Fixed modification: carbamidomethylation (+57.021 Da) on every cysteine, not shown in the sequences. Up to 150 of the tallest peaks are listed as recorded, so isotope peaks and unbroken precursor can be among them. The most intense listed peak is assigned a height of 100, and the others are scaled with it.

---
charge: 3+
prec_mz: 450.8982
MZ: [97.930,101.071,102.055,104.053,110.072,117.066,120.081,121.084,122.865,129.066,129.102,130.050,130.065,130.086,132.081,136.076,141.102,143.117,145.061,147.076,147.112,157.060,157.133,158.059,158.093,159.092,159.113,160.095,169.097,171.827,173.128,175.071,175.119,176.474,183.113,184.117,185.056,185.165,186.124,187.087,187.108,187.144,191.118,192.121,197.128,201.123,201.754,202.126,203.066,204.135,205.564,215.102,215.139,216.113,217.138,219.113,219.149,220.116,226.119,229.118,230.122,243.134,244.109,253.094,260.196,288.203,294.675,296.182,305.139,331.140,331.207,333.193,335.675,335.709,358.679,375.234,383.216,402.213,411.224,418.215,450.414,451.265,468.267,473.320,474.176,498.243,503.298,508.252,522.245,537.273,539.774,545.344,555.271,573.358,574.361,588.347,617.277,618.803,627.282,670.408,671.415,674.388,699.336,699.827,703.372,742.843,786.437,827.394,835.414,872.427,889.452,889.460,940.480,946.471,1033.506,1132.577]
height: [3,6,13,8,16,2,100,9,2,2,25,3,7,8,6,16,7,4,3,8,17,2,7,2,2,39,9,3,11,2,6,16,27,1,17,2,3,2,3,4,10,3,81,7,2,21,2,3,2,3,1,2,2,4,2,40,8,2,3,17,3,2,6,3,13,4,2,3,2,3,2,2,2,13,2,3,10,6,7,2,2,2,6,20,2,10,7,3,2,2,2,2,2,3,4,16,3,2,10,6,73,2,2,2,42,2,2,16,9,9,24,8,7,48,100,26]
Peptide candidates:
1) AFVSGWDDGKIR, 99%
Monoisotopic mass: 1349.6728 Da
Precursor error: -0.0 ppm
Bonds covered: 9 of 11
From protein: Cilia- and flagella-associated protein 52 (NEMVEDRAFT_v1g84810, A7RKM0)
Protein positions: 391-402
Protein's organism: Nematostella vectensis
Matched peaks: int. SG-CO at 117.066 | imm(F) at 120.081 | imm(F) M+1 at 121.084 | int. SG at 145.061 | y1-NH3 at 158.093 | imm(W) at 159.092 | int. VS-CO at 159.113 | imm(W) M+1 at 160.095 | int. VS-H2O at 169.097 | y1 at 175.119 | int. GK at 186.124 | int. VS at 187.108 | a2 at 191.118 | a2 M+1 at 192.121 | int. GW-CO at 216.113 | b2 at 219.113 | b2 M+1 at 220.116 | int. GW at 244.109 | y2 at 288.203 | y5++ at 294.675 | int. SGW at 331.140 | y4 at 473.320 | y9-H2O++ at 508.252 | y5 at 588.347 | y6 at 703.372 | y7-NH3 at 872.427 | y7 at 889.452 | y8 at 946.471 | y9 at 1033.506 | y10 at 1132.577

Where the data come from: The material is from Nematostella vectensis. Digested with trypsin. Measured on Q Exactive. Note that fragments of known charge are reported as if singly charged.